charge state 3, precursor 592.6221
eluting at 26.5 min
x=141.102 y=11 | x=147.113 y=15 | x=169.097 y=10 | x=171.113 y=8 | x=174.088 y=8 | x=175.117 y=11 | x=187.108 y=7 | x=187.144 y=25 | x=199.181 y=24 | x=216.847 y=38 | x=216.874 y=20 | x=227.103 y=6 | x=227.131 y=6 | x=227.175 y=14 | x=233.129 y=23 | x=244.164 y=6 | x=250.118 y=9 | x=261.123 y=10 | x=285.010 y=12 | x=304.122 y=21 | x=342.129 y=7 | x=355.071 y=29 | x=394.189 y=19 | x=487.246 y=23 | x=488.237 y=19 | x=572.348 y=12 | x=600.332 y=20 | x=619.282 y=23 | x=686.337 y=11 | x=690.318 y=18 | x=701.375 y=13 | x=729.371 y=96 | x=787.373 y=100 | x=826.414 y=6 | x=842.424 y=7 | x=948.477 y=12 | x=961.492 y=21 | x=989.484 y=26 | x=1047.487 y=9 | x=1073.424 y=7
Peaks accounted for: 787.37 (y7); 729.37 (b6); 989.48 (b8); 619.28 (y5); 233.13 (int(PY-CO)); 487.25 (b4); 961.49 (a8); 600.33 (b5); 394.19 (y7++); 690.32 (y6); 701.38 (a6); 175.12 (y1); 141.10 (int(PA-CO)); 169.10 (int(PA)); 261.12 (int(PY)); 1047.49 (y9); 227.10 (int(EP)); 826.41 (b7)
Rank 1: RMQALEPYPANENSR
Confidence in the match: 99%
Modified residues: none
Elemental formula: C74H118N24O25S
Precursor mass error: +1.4 ppm
Matched intensity: 58%
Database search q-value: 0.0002
From protein: mRNA cap guanine-N(7) methyltransferase (RNMT, A6H761)
Position in protein: 415-429
Organism: Bos taurus
Order taken from the database: R1-A4, N11-S14

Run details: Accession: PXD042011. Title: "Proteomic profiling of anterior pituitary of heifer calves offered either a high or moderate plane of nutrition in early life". Source organism: Bos taurus. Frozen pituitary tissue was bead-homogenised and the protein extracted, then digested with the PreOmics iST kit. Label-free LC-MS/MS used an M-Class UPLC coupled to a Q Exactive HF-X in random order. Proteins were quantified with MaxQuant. Sample details: material: anterior pituitary; treatment: high plane of nutrition; time: 21 weeks of age. The enzyme used for digestion was trypsin. Acquired with HCD fragmentation.